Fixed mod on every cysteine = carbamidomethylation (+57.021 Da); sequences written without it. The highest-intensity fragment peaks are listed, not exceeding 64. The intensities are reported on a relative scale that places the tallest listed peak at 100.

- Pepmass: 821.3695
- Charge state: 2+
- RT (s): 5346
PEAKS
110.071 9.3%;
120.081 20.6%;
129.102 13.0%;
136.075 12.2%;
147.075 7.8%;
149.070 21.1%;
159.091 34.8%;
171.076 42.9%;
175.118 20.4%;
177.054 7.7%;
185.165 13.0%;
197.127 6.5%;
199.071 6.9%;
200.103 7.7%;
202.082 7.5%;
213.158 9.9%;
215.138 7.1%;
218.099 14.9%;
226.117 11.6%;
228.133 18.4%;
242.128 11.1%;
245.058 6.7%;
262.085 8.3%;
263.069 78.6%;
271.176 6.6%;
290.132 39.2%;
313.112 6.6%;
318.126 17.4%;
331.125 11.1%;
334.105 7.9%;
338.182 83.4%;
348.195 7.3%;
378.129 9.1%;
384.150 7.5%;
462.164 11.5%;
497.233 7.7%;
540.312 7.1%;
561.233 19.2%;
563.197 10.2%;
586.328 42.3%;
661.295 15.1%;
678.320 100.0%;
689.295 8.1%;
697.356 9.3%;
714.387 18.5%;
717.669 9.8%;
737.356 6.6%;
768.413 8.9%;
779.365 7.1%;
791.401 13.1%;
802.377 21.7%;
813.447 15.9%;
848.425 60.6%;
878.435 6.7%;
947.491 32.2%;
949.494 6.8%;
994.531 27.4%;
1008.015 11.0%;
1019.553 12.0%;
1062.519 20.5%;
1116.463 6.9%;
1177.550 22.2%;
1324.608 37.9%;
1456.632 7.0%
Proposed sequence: WMFDDVGIPQDYR
Conf.: 0.99
Modifications: none; Theoretical neutral mass: 1640.7293 Da; Explained intensity: 47%; Bond coverage: 9 of 12; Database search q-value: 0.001; Observed mass: 1640.724 Da; Cleavage: one end was not made by the enzyme; Stretches of unproven order: W1-M2, P9-D11
Ion assignments:
120.081 imm. F
136.075 imm. Y
159.091 imm. W
175.118 y1
226.117 PQ internal
290.132 a2
318.126 b2
338.182 y2
378.129 FDD internal
661.295 y5-NH3
678.320 y5
791.401 y6
848.425 y7
947.491 y8
1062.519 y9
1177.550 y10
1324.608 y11

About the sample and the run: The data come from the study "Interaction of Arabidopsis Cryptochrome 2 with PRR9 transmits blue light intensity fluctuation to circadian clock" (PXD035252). The sample comes from Arabidopsis thaliana. Sample conditions: genotype: PRR9:PRR9-GFP transgenic; material: seedlings; treatment: blue light 40 µmol m-2 s-1; time: 5 h blue light from ZT0 (ZT5); medium: MS medium with 3% sucrose; extract: GFP-Trap immunoprecipitation of PRR9-GFP, on-bead trypsin digest. Peptides were produced with trypsin as the protease. Fragmentation: HCD; instrument: Orbitrap Fusion Lumos.